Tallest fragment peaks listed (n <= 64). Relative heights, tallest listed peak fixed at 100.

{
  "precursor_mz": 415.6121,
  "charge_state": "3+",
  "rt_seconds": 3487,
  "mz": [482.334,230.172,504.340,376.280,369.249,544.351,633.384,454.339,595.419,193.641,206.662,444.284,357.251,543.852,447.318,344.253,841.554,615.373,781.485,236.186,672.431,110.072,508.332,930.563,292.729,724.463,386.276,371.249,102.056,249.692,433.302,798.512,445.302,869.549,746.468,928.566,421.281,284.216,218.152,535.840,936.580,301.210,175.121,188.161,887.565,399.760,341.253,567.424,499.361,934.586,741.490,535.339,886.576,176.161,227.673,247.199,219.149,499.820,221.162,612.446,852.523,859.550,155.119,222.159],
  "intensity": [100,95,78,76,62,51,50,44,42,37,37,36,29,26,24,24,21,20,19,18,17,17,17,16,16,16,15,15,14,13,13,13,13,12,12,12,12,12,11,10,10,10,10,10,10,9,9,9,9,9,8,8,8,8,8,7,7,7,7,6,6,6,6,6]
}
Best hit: (+229.16)-RIIEGAK(+229.16) (confidence 80%); or (+229.16)-RLLEGAK(+229.16) (confidence 15%)
Measured neutral mass: 1243.814 Da
Annotated peaks for the first candidate:
376.280  y1
447.318  y2
504.340  y3
633.384  y4
746.468  y5
859.550  y6
386.276  b1
193.641  b1(2+)
499.361  b2
612.446  b3
741.490  b4
371.249  b4(2+)
798.512  b5
399.760  b5(2+)
869.549  b6
615.373  y4-H2O
482.334  b2-NH3
595.419  b3-NH3
724.463  b4-NH3
781.485  b5-NH3
852.523  b6-NH3
841.554  a6
102.056  immonium E
230.172  cleaved tag

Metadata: Taxonomy: Desulfitobacterium hafniense DCB-2. Recorded for this sample: strain: DCB-2; material: cells; extract: OFF-Gel peptide fraction; fraction: 12. Digestion: trypsin. Note that the data were acquired on Orbitrap Fusion Lumos with HCD fragmentation.